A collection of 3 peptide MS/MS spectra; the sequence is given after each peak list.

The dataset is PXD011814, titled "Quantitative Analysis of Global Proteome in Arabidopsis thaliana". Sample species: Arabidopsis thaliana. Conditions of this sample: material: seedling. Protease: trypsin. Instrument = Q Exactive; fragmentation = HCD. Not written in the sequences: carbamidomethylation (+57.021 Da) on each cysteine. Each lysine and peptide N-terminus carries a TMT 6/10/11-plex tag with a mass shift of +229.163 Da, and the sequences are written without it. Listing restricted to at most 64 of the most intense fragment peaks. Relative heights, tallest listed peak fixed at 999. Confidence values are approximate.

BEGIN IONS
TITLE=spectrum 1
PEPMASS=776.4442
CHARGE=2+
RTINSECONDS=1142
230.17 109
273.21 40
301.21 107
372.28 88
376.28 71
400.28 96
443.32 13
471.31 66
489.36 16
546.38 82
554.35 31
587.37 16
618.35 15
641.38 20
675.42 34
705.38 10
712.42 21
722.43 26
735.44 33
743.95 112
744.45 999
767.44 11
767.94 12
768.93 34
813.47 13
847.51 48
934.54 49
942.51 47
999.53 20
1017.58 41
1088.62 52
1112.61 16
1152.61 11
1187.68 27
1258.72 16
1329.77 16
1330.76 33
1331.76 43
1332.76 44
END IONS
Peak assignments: 376.28 [y1], 489.36 [y2], 546.38 [y3], 675.42 [y4], 847.51 [y6], 934.54 [y7], 1152.61 [y9], 301.21 [b1], 400.28 [b2], 471.31 [b3], 618.35 [b4], 705.38 [b5], 1017.58 [y8-CH4SO], 1088.62 [y9-CH4SO], 1187.68 [y10-CH4SO], 554.35 [b4-CH4SO], 641.38 [b5-CH4SO], 712.42 [b6-CH4SO], 813.47 [b7-CH4SO], 942.51 [b8-CH4SO], 999.53 [b9-CH4SO], 1112.61 [b10-CH4SO], 273.21 [a1], 372.28 [a2], 443.32 [a3], 744.45 [precursor-CH4SO²⁺], 767.44 [precursor-H2O²⁺], 230.17 [whole tag], 767.94 [precursor-H2O²⁺ iso1]
Assignment: AVAM(ox)SATEGLK
Posterior probability: 99%
Runners-up: none
Mods: oxidation on M4
Precursor error: -0.3 ppm
Explained intensity: 85%
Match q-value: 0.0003
Taxon: Arabidopsis thaliana

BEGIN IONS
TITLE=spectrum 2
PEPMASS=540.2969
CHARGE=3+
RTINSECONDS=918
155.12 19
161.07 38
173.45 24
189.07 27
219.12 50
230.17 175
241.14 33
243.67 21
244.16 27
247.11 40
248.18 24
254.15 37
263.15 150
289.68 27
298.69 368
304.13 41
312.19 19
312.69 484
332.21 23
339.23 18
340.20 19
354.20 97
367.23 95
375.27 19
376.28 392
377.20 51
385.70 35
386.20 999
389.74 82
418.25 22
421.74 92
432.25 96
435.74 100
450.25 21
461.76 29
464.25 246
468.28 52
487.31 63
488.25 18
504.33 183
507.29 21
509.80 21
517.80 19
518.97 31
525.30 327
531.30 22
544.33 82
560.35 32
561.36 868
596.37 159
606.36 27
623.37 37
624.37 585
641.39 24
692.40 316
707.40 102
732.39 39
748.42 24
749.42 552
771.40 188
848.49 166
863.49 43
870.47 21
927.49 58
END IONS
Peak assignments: 376.28 [y1], 504.33 [y2], 561.36 [y3], 692.40 [y4], 749.42 [y5], 848.49 [y6], 367.23 [b1], 468.28 [b2], 525.30 [b3], 263.15 [b3²⁺], 624.37 [b4], 312.69 [b4²⁺], 771.40 [b5], 386.20 [b5²⁺], 870.47 [b6], 435.74 [b6²⁺], 927.49 [b7], 464.25 [b7²⁺], 487.31 [y2-NH3], 244.16 [y2-NH3²⁺], 544.33 [y3-NH3], 732.39 [y5-NH3], 507.29 [b3-H2O], 254.15 [b3-H2O²⁺], 606.36 [b4-H2O], 707.40 [b5-CH4SO], 377.20 [b5-H2O²⁺], 863.49 [b7-CH4SO], 339.23 [a1], 596.37 [a4], 518.97 [precursor-CH4SO³⁺], 161.07 [GM-CO internal], 189.07 [GM internal], 219.12 [VM(ox)-CO internal], 247.11 [VM(ox) internal], 304.13 [GVM(ox) internal], 230.17 [whole tag]
Assignment: HTGVM(ox)VGMGQK
Posterior probability: 99%
Runners-up: none
Mods: oxidation on M5
Precursor error: -3.0 ppm
Explained intensity: 84%
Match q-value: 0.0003

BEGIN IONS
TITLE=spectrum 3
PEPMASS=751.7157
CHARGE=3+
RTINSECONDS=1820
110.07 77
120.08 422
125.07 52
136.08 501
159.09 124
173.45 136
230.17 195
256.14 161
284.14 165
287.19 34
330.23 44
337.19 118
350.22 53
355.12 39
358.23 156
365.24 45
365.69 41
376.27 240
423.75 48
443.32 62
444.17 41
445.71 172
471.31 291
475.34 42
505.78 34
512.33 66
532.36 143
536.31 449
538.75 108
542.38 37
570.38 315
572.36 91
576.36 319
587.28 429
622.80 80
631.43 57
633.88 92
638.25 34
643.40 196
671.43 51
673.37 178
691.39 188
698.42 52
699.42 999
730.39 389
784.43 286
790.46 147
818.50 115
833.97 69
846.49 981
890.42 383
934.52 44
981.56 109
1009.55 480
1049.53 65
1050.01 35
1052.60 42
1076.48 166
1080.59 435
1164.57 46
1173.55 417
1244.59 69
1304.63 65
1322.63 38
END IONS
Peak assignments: 376.27 [y1], 536.31 [y2], 673.37 [y3], 337.19 [y3²⁺], 730.39 [y4], 365.69 [y4²⁺], 890.42 [y5], 445.71 [y5²⁺], 538.75 [y6²⁺], 1173.55 [y7], 587.28 [y7²⁺], 1244.59 [y8], 622.80 [y8²⁺], 287.19 [b1], 358.23 [b2], 471.31 [b3], 570.38 [b4], 699.42 [b5], 846.49 [b6], 1009.55 [b7], 1080.59 [b8], 330.23 [a2], 443.32 [a3], 542.38 [a4], 671.43 [a5], 818.50 [a6], 981.56 [a7], 1052.60 [a8], 256.14 [PW-CO internal], 284.14 [PW internal], 355.12 [CGH internal], 444.17 [PWC internal], 638.25 [PWCGH internal], 110.07 [imm. H], 120.08 [imm. F], 136.08 [imm. Y], 159.09 [imm. W], 230.17 [whole tag]
Assignment: GALVEFYAPWCGHCK
Posterior probability: 99%
Runners-up: none
Mods: only the fixed ones
Precursor error: -1.1 ppm
Explained intensity: 78%
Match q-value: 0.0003